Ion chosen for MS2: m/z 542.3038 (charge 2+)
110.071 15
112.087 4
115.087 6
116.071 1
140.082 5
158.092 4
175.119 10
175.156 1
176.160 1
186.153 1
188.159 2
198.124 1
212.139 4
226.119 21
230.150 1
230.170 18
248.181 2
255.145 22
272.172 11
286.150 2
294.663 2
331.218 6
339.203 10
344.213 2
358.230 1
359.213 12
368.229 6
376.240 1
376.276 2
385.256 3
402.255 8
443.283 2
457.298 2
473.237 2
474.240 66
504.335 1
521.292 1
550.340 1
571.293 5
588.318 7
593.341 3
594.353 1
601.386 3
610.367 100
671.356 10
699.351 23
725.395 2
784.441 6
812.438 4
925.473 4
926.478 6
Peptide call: [TMT6plex]-EDPQLPR
Confidence: 99%
Modified residues: a TMT 6/10/11-plex tag on the N-terminus; Chemical formula: C44[13C]4H79N12[15N]O15; Bonds covered: 6 of 6; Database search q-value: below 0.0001; Species: Homo sapiens; Precursor neutral mass: 1082.593 Da; Order taken from the database: none
Matched peaks:
610.367 y(5)
474.240 b(2)
699.351 b(4)
255.145 y(2)-NH3
226.119 PQ internal
230.170 intact tag
359.213 b(1)
272.172 y(2)
339.203 PQL internal
175.119 y(1)
671.356 a(4)
784.441 a(5)
331.218 a(1)
368.229 y(3)-NH3
571.293 b(3)
112.087 imm R-NH3
158.092 y(1)-NH3
812.438 b(5)
593.341 y(5)-NH3
385.256 y(3)
725.395 y(6)
198.124 PQ-CO internal

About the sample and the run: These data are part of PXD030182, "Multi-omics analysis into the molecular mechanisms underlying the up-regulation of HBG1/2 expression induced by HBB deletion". Species sampled: Homo sapiens. Experimental condition: strain: HUDEP2; material: cells; mixed conditions: wild type and HBB knockout. Proteins were subjected to digestion with trypsin. The mass spectrometer used was LTQ Orbitrap, with HCD as the fragmentation method.